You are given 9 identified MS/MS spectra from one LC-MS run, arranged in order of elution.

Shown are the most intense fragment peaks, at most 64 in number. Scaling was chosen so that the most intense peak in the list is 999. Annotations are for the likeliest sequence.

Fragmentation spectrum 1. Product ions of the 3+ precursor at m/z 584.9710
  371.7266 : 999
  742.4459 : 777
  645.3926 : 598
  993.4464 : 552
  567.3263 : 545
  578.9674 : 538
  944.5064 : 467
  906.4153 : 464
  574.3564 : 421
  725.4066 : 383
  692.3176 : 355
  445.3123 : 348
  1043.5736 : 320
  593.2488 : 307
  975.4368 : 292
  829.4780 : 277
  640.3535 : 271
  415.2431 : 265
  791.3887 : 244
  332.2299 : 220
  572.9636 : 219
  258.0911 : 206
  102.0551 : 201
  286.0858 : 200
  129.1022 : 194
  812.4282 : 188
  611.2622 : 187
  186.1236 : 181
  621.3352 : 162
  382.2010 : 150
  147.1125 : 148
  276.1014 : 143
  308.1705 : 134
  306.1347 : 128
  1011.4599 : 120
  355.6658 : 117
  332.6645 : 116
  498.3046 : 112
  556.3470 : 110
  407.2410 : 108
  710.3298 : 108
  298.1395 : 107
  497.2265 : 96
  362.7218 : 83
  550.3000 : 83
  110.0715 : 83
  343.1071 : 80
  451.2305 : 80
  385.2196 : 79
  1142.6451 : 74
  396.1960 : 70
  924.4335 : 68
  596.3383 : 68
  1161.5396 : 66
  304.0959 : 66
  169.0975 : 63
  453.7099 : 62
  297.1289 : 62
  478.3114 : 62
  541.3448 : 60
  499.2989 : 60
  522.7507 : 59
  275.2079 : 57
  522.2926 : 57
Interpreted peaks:
mz,ion
102.0551,a1
110.0715,Imm-H
129.1022,y1-H2O
147.1125,y1
169.0975,int(PA)
186.1236,int(GK)
275.2079,y2
276.1014,a2
286.0858,b2-H2O
297.1289,b5-H2O++
298.1395,int(PAE)
304.0959,b2
306.1347,b5++
308.1705,int(GIH)
332.2299,y3
343.1071,b3-H2O
355.6658,b6++
362.7218,y7-H2O++
371.7266,y7++
396.1960,b7-H2O++
407.2410,int(GIHV)
415.2431,y8++
445.3123,y4
451.2305,int(HVVD)
453.7099,b8-H2O++
497.2265,b9-H2O++
522.2926,y10++
556.3470,y5-H2O
574.3564,y5
578.9674,parent-H2O+++
593.2488,b5-H2O
596.3383,int(PAEIGK)
611.2622,b5
640.3535,y12++
645.3926,y6
692.3176,b6-H2O
710.3298,b6
725.4066,y14++
742.4459,y7
791.3887,b7-H2O
812.4282,y15++
829.4780,y8
906.4153,b8-H2O
924.4335,b8
944.5064,y9
993.4464,b9-H2O
1011.4599,b9
1043.5736,y10
1142.6451,y11
1161.5396,b11-H2O
Assignment: EC[+71.0371]GIHVVDSPAEIGKK [good, 90%]
Taxon: Cellulophaga lytica

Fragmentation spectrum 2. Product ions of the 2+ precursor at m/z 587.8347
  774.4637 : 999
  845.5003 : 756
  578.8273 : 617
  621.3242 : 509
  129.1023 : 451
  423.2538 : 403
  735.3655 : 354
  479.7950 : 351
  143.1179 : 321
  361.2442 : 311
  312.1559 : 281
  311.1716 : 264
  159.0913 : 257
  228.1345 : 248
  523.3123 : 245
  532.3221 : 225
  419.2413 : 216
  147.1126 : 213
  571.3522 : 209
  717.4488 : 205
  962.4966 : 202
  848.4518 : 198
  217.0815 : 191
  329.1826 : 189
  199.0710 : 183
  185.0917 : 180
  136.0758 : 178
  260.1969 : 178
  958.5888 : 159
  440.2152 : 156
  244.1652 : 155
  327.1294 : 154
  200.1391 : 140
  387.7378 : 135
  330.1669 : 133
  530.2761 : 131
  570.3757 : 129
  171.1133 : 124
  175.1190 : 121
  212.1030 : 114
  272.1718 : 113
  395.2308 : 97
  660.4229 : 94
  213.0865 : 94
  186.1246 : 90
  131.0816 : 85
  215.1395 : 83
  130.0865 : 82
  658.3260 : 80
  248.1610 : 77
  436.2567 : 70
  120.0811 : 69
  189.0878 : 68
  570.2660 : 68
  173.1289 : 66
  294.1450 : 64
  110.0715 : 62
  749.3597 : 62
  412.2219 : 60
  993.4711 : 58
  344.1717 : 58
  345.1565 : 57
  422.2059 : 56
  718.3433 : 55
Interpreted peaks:
mz,ion
120.0811,Imm-F
175.1190,y1
186.1246,int(GK)
189.0878,a2
199.0710,b2-H2O
217.0815,b2
272.1718,y2
312.1559,b3-H2O
329.1826,int(SLAG)
330.1669,b3
387.7378,y7++
419.2413,y3
423.2538,y8++
440.2152,b5-H2O
479.7950,y9++
523.3123,y10++
532.3221,y4
578.8273,parent-H2O++
660.4229,y5
717.4488,y6
774.4637,y7
845.5003,y8
958.5888,y9
Assignment: ESLAGGKIFPR [firm, 99%]
Calculated mass: 1173.6506 Da
Matched intensity: 49%
Taxon: Cellulophaga lytica

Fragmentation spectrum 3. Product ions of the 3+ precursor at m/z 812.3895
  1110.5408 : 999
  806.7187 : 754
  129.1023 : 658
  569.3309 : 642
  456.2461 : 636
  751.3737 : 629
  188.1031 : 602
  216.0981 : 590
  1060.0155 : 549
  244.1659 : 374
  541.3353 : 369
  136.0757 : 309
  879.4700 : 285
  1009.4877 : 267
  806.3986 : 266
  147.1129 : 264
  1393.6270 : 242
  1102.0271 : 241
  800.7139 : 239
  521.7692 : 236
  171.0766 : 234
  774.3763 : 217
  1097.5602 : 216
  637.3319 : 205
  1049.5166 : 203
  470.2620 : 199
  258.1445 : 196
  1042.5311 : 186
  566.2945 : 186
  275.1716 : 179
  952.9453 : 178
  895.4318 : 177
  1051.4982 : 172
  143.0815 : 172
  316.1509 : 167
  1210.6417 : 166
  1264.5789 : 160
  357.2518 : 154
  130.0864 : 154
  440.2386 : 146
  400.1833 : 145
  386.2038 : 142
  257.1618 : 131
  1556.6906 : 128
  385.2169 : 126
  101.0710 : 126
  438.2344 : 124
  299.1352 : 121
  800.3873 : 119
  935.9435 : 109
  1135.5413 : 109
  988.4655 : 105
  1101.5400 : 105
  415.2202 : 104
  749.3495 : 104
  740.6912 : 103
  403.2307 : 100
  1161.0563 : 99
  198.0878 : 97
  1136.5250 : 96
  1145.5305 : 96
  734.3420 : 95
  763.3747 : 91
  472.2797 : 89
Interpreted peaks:
mz,ion
101.0710,Imm-Q
129.1023,y1-H2O
130.0864,y1-NH3
136.0757,Imm-Y
147.1129,y1
188.1031,a2
198.0878,b2-H2O
216.0981,b2
257.1618,y2-H2O
258.1445,y2-NH3
275.1716,y2
299.1352,b3-H2O
385.2169,y3-H2O
386.2038,y3-NH3
400.1833,b4-H2O
403.2307,y3
440.2386,y7++
521.7692,y8++
566.2945,y4
637.3319,y5
734.3420,y6-NH3
740.6912,y18+++
751.3737,y6
774.3763,y19+++
806.7187,parent-NH3+++
879.4700,y7
895.4318,y14++
952.9453,y15++
988.4655,b9
1009.4877,y16++
1042.5311,y8
1051.4982,y17-NH3++
1060.0155,y17++
1102.0271,y18-NH3++
1110.5408,y18++
1135.5413,b10
1161.0563,y19++
1264.5789,b11
1393.6270,b12
1556.6906,b13
Assignment: NTTTLDREGFEEYKNAYQQK [firm, 99%]
Calculated mass: 2434.1401 Da
Matched intensity: 67%
Taxon: Cellulophaga lytica

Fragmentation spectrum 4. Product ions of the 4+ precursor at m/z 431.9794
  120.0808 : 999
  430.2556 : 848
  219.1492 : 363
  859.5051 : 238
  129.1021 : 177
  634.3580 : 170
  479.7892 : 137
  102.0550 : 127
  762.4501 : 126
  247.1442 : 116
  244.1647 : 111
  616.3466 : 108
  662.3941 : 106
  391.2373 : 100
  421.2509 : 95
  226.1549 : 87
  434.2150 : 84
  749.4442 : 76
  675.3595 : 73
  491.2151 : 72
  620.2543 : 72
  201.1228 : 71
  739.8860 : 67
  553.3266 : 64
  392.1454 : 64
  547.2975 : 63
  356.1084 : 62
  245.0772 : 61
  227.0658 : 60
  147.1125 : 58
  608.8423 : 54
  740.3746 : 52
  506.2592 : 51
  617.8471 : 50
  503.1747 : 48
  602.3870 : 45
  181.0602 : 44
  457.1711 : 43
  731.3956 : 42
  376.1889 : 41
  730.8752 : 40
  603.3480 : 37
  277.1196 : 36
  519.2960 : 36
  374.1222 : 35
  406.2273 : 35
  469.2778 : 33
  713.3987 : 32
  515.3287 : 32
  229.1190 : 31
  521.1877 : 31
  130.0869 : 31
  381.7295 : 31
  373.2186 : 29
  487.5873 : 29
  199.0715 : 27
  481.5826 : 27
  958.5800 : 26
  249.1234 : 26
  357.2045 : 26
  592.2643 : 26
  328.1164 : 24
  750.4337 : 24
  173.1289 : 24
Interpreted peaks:
mz,ion
102.0550,Imm-E
120.0808,Imm-F
129.1021,y1-H2O
130.0869,y1-NH3
147.1125,y1
201.1228,int(VE-CO)
219.1492,a2
226.1549,y2-H2O
227.0658,int(ED-H2O)
229.1190,int(VE)
244.1647,y2
245.0772,int(ED)
247.1442,b2
249.1234,int(EF-CO)
277.1196,int(EF)
356.1084,int(EDE-H2O)
373.2186,y6-NH3++
374.1222,int(EDE)
376.1889,b3
381.7295,y6++
391.2373,y3
392.1454,int(DEF)
421.2509,y7-H2O++
430.2556,y7++
469.2778,int(PKKD)
479.7892,y8++
491.2151,b4
506.2592,y4
519.2960,int(KKDF)
521.1877,int(EDEF)
553.3266,y9++
592.2643,a5
608.8423,y10-H2O++
616.3466,y5-H2O
617.8471,y10++
620.2543,b5
634.3580,y5
675.3595,y11++
713.3987,int(PKKDFP)
730.8752,y12-H2O++
739.8860,y12++
762.4501,y6
859.5051,y7
958.5800,y8
Assignment: FVEDEFVPKKDFPK [firm, 99%]
Calculated mass: 1723.8821 Da
Matched intensity: 85%
Taxon: Cellulophaga lytica

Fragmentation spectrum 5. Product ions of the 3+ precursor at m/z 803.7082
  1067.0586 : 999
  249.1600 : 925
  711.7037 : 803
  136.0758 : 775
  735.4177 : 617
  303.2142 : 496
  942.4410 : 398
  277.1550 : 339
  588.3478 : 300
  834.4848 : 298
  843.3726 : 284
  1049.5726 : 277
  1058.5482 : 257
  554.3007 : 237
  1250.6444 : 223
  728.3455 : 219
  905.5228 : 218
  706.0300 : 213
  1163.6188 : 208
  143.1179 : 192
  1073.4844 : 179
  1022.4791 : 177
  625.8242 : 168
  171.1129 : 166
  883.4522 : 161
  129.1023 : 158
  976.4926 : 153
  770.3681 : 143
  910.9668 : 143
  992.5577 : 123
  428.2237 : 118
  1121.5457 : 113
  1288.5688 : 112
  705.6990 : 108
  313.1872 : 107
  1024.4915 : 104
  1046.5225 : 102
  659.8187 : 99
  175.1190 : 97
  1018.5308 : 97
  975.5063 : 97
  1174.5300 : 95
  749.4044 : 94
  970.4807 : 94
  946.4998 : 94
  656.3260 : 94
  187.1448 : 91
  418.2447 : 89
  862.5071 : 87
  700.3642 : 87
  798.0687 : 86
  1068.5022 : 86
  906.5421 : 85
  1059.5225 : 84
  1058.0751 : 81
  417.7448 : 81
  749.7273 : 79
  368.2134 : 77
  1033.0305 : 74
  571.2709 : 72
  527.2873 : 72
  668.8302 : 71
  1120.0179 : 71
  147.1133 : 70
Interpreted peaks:
mz,ion
129.1023,y1-H2O
136.0758,Imm-Y
143.1179,a2
147.1133,y1
171.1129,b2
277.1550,y2-NH3
554.3007,y4
659.8187,b12-H2O++
668.8302,b12++
728.3455,y5
843.3726,y6
942.4410,y7
1022.4791,b9
1073.4844,y8
1120.0179,y18++
1121.5457,b10
1174.5300,y9
1288.5688,y10
Assignment: VAYSTEKNEVNTMVDC[+71.0371]PYFK [good, 90%]
Taxon: Cellulophaga lytica
Likely co-fragmented peptide: YLPSKDVENLSNGSAVFGLDKR, charge 3, m/z 803.75; its peaks: y1 175.1190, y2 303.2142, y3 418.2447, y5 588.3478, y6 735.4177, y7 834.4848, y8 905.5228, y9 992.5577, b9 1046.5225, y10 1049.5726, y11 1163.6188, y12 1250.6444

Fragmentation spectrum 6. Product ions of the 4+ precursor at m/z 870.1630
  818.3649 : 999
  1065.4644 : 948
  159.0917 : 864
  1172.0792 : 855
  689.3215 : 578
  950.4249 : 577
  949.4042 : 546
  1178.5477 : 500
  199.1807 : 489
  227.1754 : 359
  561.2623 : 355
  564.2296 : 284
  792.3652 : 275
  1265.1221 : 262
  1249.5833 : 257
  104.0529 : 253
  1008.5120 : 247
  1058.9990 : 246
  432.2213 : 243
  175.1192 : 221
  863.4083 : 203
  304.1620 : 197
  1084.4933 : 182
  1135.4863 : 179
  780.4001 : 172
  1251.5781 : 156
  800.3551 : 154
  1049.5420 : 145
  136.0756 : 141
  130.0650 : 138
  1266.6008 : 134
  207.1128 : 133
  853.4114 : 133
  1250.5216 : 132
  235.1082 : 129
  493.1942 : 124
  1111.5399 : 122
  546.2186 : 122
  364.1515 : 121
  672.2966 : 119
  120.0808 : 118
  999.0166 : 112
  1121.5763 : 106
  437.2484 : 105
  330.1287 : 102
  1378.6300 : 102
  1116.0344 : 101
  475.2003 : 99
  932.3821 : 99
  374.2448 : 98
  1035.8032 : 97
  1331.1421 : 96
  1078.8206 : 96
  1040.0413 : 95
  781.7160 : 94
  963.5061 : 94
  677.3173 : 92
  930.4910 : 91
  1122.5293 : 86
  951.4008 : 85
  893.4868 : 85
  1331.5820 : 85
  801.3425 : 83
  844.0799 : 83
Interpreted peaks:
mz,ion
104.0529,Imm-M
120.0808,Imm-F
136.0756,Imm-Y
159.0917,Imm-W
175.1192,y1
199.1807,a2
227.1754,b2
304.1620,y2
374.2448,b3
432.2213,y3
561.2623,y4
672.2966,y5-NH3
689.3215,y5
781.7160,b22+++
800.3551,y6-H2O
801.3425,y6-NH3
818.3649,y6
932.3821,y7-NH3
949.4042,y7
1040.0413,b20-H2O++
1084.4933,y28+++
1135.4863,y8
1172.0792,b22++
1250.5216,y9
1265.1221,b23++
Assignment: ILFYTGVSHKIGEVHDGAATMDWMEQEQER [good, 90%]
Calculated mass: 3476.6129 Da
Matched intensity: 53%
Taxon: Cellulophaga lytica

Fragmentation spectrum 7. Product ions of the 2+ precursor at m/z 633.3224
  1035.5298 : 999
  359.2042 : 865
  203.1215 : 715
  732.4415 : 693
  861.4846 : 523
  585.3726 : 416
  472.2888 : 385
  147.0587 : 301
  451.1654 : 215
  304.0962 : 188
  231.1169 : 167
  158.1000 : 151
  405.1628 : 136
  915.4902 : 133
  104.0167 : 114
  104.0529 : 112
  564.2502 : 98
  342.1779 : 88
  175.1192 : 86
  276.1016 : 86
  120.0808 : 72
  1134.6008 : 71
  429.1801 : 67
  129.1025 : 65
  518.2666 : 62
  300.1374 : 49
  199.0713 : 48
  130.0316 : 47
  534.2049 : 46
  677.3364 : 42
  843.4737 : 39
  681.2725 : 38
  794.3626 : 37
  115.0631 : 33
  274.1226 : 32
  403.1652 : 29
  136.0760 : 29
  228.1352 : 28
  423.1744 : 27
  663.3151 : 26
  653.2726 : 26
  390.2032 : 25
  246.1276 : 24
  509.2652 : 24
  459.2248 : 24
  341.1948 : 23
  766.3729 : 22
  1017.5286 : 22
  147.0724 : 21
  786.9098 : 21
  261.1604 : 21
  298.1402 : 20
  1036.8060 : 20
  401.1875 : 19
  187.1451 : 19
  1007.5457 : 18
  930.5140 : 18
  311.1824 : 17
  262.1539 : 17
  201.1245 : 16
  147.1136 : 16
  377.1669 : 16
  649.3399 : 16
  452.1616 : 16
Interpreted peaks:
mz,ion
104.0529,Imm-M
120.0808,Imm-F
175.1192,y1
203.1215,a2
231.1169,b2
246.1276,int(VC[+71.0371]-CO)
261.1604,int(FL)
262.1539,y2
274.1226,int(VC[+71.0371])
276.1016,int(C[+71.0371]E-CO)
304.0962,int(C[+71.0371]E)
341.1948,y3-H2O
342.1779,y3-NH3
359.2042,y3
377.1669,a3
390.2032,int(EFL)
403.1652,int(VC[+71.0371]E)
405.1628,b3
451.1654,int(C[+71.0371]EF)
472.2888,y4
509.2652,y8-H2O++
518.2666,y8++
534.2049,b4
564.2502,int(C[+71.0371]EFL)
585.3726,y5
681.2725,b5
732.4415,y6
794.3626,b6
843.4737,y7-H2O
861.4846,y7
1017.5286,y8-H2O
1035.5298,y8
1134.6008,y9
Assignment: MVC[+71.0371]EFLIPSR [good, 90%]
Taxon: Cellulophaga lytica

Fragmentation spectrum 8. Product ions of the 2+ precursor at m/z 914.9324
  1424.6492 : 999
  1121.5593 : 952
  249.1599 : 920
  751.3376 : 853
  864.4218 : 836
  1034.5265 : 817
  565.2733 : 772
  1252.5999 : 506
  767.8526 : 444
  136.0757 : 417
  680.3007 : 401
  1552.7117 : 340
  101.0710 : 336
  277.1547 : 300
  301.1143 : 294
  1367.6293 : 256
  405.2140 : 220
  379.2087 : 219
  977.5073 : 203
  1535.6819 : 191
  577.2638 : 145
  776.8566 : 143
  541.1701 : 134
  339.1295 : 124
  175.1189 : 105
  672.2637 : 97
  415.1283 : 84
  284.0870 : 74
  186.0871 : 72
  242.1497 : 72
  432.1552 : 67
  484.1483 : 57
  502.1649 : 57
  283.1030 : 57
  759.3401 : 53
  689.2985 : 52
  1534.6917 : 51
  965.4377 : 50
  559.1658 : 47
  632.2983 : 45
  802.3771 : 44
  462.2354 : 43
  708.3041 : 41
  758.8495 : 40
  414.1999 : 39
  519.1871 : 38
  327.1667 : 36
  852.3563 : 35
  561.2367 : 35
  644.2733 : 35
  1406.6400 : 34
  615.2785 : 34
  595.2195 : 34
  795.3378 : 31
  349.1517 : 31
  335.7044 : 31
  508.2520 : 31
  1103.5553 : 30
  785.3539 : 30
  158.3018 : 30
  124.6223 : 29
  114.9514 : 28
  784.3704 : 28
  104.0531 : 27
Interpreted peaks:
mz,ion
101.0710,Imm-Q
104.0531,Imm-M
136.0757,Imm-Y
175.1189,y1
186.0871,int(QG)
242.1497,int(IQ)
249.1599,a2
277.1547,b2
301.1143,int(QGD)
379.2087,y3
405.2140,b3
414.1999,int(IQGD)
432.1552,int(QGDM)
462.2354,b4
508.2520,y4
565.2733,y5
577.2638,b5
680.3007,y6
708.3041,b6
751.3376,y7
767.8526,y15-H2O++
776.8566,y15++
795.3378,b7
852.3563,b8
864.4218,y8
965.4377,b9
977.5073,y9
1034.5265,y10
1103.5553,y11-H2O
1121.5593,y11
1252.5999,y12
1367.6293,y13
1406.6400,y14-H2O
1424.6492,y14
1534.6917,y15-H2O
1535.6819,y15-NH3
1552.7117,y15
Assignment: YIQGDMSGLLADGEGFR [firm, 99%]
Calculated mass: 1827.8461 Da
Matched intensity: 89%
Taxon: Cellulophaga lytica

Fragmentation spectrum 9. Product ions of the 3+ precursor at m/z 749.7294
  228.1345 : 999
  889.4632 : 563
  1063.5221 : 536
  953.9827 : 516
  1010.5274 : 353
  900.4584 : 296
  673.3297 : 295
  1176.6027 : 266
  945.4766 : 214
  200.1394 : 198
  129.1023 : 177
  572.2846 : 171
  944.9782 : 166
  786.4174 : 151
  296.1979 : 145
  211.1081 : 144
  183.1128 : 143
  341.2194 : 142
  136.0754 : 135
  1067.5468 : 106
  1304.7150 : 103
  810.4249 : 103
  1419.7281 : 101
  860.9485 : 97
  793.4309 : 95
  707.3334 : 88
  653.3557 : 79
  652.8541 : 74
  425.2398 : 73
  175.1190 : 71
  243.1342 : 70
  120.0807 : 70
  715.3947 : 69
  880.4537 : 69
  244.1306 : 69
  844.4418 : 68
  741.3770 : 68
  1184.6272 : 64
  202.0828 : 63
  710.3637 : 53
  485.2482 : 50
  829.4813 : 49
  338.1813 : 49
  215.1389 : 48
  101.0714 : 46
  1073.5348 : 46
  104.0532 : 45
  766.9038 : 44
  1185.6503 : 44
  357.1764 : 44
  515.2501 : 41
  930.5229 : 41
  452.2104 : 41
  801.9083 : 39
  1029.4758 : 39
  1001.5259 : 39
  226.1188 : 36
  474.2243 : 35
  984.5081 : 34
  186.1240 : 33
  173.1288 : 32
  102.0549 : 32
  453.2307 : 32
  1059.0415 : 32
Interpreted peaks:
mz,ion
102.0549,Imm-E
120.0807,Imm-F
136.0754,Imm-Y
175.1190,y1
200.1394,a2
211.1081,b2-NH3
215.1389,int(LT)
228.1345,b2
243.1342,int(IE)
244.1306,int(DK)
338.1813,y2
341.2194,b3
357.1764,int(NIE)
453.2307,b4-NH3
485.2482,y3
572.2846,y4
652.8541,y10++
653.3557,y10++ 13C
673.3297,y5
710.3637,y11++
766.9038,y12++
786.4174,y6
801.9083,y13-NH3++
810.4249,y13++
860.9485,y14++
880.4537,y15-H2O++
889.4632,y15++
900.4584,y7
944.9782,y16-H2O++
945.4766,y16-NH3++
953.9827,y16++
1001.5259,y17-H2O++
1010.5274,y17++
1059.0415,y18-NH3++
1063.5221,y8
1067.5468,y18++
1176.6027,y9
1304.7150,y10
1419.7281,y11
Assignment: LNIEGTSLDKIYNLTSFYR [firm, 99%]
Calculated mass: 2246.1583 Da
Matched intensity: 80%
Taxon: Cellulophaga lytica

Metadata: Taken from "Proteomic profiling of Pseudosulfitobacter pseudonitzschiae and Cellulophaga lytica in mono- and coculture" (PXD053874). Species in the dataset: Cellulophaga lytica and Pseudosulfitobacter pseudonitzschiae. The enzyme used for digestion was trypsin. Instrument: Orbitrap Exploris 480 (fragmentation by HCD).